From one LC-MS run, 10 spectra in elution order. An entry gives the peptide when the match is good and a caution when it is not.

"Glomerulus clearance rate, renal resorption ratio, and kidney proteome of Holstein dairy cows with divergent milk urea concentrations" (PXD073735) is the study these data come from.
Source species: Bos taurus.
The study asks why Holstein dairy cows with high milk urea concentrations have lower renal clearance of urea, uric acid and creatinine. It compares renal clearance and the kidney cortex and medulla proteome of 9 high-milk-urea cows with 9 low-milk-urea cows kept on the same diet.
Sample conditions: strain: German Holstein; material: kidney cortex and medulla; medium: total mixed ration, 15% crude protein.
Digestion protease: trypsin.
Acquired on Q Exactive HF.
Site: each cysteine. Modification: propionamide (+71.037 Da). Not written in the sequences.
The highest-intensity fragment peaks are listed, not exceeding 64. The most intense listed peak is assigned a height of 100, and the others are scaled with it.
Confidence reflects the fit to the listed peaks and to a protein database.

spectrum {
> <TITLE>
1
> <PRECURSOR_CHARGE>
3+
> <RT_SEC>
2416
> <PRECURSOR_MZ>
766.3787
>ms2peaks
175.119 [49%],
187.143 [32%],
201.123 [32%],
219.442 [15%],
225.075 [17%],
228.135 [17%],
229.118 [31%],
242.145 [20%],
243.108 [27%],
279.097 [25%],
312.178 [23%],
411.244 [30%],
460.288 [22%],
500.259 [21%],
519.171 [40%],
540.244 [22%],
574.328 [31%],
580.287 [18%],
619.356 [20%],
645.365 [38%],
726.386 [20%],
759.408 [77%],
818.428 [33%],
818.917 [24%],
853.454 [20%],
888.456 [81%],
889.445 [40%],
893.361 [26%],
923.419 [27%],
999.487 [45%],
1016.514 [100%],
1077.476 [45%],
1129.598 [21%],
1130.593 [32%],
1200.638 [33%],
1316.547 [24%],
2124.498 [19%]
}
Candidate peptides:
  QLNNHFGRRCATTPM[Oxidation]AVHR isolated at M+1, very low, 25%
  QLNN[Deamidated]HFGRRCATTPM[Oxidation]AVHR, very low, 20%
  QLN[Deamidated]NHFGRRCATTPM[Oxidation]AVHR, very low, 15%
The extra dalton could be deamidation or an isotope peak.
Explained peaks under the best match: y1 175.119, b2 242.145, y2 312.178, y3 411.244, y9^2+ 500.259, y6 726.386, y9 999.487

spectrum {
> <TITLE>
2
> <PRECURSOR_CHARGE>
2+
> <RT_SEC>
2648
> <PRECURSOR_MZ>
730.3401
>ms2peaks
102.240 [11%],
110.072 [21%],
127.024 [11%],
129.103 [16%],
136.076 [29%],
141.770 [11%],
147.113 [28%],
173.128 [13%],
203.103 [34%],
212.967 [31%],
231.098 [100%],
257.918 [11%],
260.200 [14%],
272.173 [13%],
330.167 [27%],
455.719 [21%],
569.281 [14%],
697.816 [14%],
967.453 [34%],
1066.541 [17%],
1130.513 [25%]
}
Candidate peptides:
  TEVYGPM[Oxidation]QN[Deamidated]YLK, low, 60%
  TEVYGPM[Oxidation]Q[Deamidated]NYLK, very low, 35%
These differ only in where the modification sits.
Source protein: Aminopeptidase N (ANPEP, P79098)
Location: 711-722
Species: Bos taurus
Explained peaks under the best match: y1-H2O 129.103, immonium Y 136.076, y1 147.113, a2 203.103, b2 231.098, y2 260.200, b3 330.167, y7^2+ 455.719, y8 967.453, y9 1130.513

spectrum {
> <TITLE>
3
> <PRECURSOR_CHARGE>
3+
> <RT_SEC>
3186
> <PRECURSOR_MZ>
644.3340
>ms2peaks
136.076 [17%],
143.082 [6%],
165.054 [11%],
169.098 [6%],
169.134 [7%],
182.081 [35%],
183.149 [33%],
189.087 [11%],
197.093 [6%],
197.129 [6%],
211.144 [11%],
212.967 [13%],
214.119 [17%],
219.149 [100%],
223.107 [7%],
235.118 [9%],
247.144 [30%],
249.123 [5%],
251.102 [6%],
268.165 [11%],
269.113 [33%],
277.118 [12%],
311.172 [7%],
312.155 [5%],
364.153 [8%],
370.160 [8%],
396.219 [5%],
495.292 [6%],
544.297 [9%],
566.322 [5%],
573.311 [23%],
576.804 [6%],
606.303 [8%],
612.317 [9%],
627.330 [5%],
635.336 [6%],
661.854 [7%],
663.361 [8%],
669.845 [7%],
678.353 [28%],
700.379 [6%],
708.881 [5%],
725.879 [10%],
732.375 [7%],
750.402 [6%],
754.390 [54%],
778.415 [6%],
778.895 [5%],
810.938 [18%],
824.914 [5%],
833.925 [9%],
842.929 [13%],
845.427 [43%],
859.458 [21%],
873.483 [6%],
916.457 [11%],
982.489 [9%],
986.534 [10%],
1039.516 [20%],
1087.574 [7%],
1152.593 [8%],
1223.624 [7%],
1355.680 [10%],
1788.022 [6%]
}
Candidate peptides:
  VFESLPHENKPVALTSY, high, 99%
Formula: C89H135N21O27
Monoisotopic mass: 1929.9836 Da
Mass error: -1.8 ppm
Share of listed intensity explained: 37%
Explained peaks: immonium Y 136.076, y1 182.081, a2 219.149, b2 247.144, y2-H2O 251.102, int PVA 268.165, y2 269.113, y3 370.160, y6-H2O 635.336, y12^2+ 678.353, y7 750.402, y14^2+ 778.415, y15-H2O^2+ 833.925, y15^2+ 842.929, y16^2+ 916.457

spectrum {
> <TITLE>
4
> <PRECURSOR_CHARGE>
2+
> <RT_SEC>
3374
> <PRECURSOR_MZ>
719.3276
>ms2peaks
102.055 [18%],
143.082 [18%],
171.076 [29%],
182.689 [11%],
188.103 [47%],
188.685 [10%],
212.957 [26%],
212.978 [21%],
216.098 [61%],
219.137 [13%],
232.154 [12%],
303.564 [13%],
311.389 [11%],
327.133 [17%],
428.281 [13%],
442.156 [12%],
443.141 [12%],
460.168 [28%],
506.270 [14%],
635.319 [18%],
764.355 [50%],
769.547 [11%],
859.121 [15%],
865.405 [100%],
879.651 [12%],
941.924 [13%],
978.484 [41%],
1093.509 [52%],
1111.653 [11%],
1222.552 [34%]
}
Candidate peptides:
  NTEDLTEEW[Dioxidation]LR, fairly high, 85%
Formula: C60H92N16O25
Monoisotopic mass: 1436.6420 Da
Mass error: -0.9 ppm
Share of listed intensity explained: 68%
Source protein: Glia maturation factor beta (GMFB, P60984)
Location: 125-135
Species: Bos taurus
Explained peaks: immonium E 102.055, a2 188.103, b2 216.098, b3-H2O 327.133, b4-H2O 442.156, b4-NH3 443.141, b4 460.168, y3 506.270, y4 635.319, y5 764.355, y6 865.405, y7 978.484, y8 1093.509, y9 1222.552

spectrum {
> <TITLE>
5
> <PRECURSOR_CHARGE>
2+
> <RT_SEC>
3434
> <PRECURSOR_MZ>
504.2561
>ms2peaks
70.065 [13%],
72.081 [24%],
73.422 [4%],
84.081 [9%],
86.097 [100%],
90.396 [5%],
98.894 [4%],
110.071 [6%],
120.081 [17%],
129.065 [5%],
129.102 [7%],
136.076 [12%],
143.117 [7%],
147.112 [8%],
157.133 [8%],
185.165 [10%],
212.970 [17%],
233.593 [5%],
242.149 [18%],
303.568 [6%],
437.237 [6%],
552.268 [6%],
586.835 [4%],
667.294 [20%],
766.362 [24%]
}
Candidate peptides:
  AGLVDDFE[Methyl]K, fairly high, 85%
Formula: C45H70N10O16
Monoisotopic mass: 1006.4971 Da
Mass error: +0.5 ppm
Share of listed intensity explained: 71%
Explained peaks: immonium V 72.081, immonium K-NH3 84.081, immonium L/I 86.097, immonium F 120.081, b2 129.065, y1-H2O 129.102, y1 147.112, b3 242.149, y3 437.237, y4 552.268, y5 667.294, y6 766.362

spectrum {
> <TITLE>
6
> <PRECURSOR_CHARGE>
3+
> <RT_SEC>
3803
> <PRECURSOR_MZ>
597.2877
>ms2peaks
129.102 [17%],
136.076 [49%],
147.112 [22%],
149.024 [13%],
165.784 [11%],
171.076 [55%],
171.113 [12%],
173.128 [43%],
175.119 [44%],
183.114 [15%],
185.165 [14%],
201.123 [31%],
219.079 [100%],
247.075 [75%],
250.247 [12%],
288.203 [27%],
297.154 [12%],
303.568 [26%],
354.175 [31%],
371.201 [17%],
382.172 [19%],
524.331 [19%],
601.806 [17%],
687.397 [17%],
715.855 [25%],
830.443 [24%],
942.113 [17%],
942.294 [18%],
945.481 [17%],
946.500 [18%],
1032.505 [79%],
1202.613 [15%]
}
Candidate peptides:
  DMLGGNGISDE[Methyl]YHVIR, fairly high, 90%
Formula: C76H120N22O26S
Monoisotopic mass: 1788.8465 Da
Mass error: -2.9 ppm
Share of listed intensity explained: 67%
Source protein: Glutaryl-CoA dehydrogenase, mitochondrial (GCDH, Q2KHZ9)
Location: 387-402
Species: Bos taurus
Explained peaks: immonium Y 136.076, int LG 171.113, int IS-CO 173.128, y1 175.119, int IS-H2O 183.114, int IS 201.123, a2 219.079, b2 247.075, y2 288.203, y4 524.331, y10^2+ 601.806, y5 687.397, y13^2+ 715.855, y6 830.443, y7 945.481, y8 1032.505, y10 1202.613

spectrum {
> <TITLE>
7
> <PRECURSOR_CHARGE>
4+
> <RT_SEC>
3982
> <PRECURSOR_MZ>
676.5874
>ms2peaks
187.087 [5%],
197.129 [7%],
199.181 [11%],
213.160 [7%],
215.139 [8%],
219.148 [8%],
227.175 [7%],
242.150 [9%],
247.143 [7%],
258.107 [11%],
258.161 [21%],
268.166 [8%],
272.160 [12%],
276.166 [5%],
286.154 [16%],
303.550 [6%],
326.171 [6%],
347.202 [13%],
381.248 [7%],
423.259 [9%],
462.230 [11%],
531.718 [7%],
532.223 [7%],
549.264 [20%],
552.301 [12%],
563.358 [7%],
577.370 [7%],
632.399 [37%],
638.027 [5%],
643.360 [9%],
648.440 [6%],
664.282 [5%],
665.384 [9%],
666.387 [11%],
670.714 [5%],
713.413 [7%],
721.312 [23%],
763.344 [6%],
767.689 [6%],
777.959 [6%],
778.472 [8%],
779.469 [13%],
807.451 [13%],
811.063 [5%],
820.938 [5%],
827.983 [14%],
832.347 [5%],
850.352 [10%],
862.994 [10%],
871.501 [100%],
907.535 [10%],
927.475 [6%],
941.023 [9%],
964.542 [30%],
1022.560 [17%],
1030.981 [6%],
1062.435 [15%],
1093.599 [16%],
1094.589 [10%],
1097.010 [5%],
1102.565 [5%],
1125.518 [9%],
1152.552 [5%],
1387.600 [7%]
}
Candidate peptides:
  TAVLQELATHLHPVEPDEGDSDATR isolated at M+2, fairly high, 85%
Formula: C114H181N33O43
Monoisotopic mass: 2700.2991 Da
Share of listed intensity explained: 23%
Source protein: LRAT domain containing 2 (LRATD2, F6R1D7)
Location: 265-289
Species: Bos taurus
Explained peaks: y2-H2O 258.161, b3 272.160, y2 276.166, int PVE 326.171, y3 347.202, y4 462.230, y10^2+ 531.718, y10^2+ 13C 532.223, y5 549.264, y6 664.282, y7 721.312, y8-H2O 832.347, y8 850.352, y10 1062.435, y13 1387.600

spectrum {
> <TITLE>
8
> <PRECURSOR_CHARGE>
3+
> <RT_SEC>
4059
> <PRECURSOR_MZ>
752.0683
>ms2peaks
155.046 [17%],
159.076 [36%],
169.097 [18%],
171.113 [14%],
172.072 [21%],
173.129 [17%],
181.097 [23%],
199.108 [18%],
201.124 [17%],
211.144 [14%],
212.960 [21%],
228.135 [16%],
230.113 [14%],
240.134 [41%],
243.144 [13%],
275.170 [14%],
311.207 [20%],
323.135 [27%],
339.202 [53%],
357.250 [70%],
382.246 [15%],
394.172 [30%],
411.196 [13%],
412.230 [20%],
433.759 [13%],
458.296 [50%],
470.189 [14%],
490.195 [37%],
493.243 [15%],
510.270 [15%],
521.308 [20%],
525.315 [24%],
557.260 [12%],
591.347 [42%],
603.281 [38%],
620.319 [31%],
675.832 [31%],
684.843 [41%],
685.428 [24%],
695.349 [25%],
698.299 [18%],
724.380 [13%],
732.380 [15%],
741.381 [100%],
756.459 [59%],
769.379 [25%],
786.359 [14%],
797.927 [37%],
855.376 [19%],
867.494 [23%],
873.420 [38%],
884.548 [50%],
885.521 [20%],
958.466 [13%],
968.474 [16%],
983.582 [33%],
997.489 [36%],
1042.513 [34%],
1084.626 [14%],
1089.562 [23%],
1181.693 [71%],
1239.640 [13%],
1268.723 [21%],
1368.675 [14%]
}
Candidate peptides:
  SAADE[Methyl]LNASLSPTVQAQVTPIK, medium, 80%
  SAAD[Methyl]ELNASLSPTVQAQVTPIK, very low, 10%
These differ only in where the modification sits.
Source protein: Peroxisomal trans-2-enoyl-CoA reductase (PECR, A0AAA9TJG9)
Location: 59-80
Species: Bos taurus
Explained peaks under the best match: b2 159.076, b3 230.113, y3 357.250, y8-H2O^2+ 433.759, y4 458.296, b5-H2O 470.189, y11^2+ 591.347, y6 685.428, b7-NH3 698.299, y7 756.459, b8 786.359, b9-H2O 855.376, y8-NH3 867.494, b10-H2O 968.474, y9 983.582, y10 1084.626, y11 1181.693, y12 1268.723

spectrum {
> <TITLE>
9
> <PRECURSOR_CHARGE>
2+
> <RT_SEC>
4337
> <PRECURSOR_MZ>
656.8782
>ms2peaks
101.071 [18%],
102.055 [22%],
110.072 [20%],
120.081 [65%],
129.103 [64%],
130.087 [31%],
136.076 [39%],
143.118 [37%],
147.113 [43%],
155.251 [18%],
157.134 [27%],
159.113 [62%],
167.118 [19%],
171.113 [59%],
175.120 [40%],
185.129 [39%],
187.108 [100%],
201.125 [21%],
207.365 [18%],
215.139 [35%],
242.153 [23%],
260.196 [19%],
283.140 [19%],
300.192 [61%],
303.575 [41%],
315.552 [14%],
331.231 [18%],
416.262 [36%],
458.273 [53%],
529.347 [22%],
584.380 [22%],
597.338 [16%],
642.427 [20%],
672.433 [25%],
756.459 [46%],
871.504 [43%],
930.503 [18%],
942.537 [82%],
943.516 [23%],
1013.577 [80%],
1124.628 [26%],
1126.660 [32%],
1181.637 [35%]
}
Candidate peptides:
  SVLAADNLLAGLR, fairly high, 90%
Formula: C57H101N17O18
Monoisotopic mass: 1311.7510 Da
Mass error: -7.0 ppm
Share of listed intensity explained: 48%
Source protein: Glyoxylate reductase/hydroxypyruvate reductase (GRHPR, F1MB84)
Location: 306-318
Species: Bos taurus
Explained peaks: int GL-CO 143.118, int LA-CO 157.134, a2 159.113, int GL 171.113, y1 175.120, int LA 185.129, b2 187.108, b3 300.192, y4 416.262, y5 529.347, y6 642.427, y8 871.504, y9 942.537, y10 1013.577, y11 1126.660

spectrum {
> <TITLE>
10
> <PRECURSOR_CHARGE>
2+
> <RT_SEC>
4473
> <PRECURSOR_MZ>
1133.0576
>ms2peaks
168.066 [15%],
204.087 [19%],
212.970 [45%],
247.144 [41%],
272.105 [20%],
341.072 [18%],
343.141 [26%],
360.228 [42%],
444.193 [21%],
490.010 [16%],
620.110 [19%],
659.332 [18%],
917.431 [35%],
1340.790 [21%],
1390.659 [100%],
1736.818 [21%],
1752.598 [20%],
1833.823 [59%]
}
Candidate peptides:
  FVLAPCATPAEAFIQNDETR isolated at M+1, fairly high, 90%
Formula: C100H154N26O32S
Monoisotopic mass: 2263.0943 Da
Share of listed intensity explained: 65%
Source protein: Protein arginine methyltransferase NDUFAF7 (NDUFAF7, F1MJQ5)
Location: 250-269
Species: Bos taurus
Explained peaks: b2 247.144, int PC 272.105, int APC 343.141, b3 360.228, int PCAT 444.193, y16^2+ 917.431, y12 1390.659, y15 1736.818, y16 1833.823